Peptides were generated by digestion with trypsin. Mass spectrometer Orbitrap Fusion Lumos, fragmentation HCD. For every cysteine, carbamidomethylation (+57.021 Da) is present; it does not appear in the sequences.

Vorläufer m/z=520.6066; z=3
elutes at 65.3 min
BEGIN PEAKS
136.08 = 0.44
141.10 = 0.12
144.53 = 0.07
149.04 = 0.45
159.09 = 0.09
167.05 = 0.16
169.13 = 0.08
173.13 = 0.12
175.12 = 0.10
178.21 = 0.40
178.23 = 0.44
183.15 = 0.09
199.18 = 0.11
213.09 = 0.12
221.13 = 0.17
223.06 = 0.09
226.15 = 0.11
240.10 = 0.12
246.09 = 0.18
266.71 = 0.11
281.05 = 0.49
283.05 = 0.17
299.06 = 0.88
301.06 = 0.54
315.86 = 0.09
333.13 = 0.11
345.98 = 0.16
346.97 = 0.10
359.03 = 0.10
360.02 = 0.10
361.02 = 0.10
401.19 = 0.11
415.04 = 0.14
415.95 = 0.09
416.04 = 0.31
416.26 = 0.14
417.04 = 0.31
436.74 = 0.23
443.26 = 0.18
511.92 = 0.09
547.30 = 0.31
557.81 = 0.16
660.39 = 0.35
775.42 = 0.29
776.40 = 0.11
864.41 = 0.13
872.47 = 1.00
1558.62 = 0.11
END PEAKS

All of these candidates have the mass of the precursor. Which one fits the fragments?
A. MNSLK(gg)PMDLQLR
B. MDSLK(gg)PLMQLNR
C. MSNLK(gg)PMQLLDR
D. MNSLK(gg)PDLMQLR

(D)
Matched ions (b and y): 8 for A, 1 for B, 6 for C and 10 for D.

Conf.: 0.99
Assignments: y1 at 175.12 | b2 at 246.09 | b3 at 333.13 | y3 at 416.26 | y7^2 at 436.74 | int. SLK(gg) at 443.26 | y4 at 547.30 | y8^2 at 557.81 | y5 at 660.39 | y6 at 775.42 | y7 at 872.47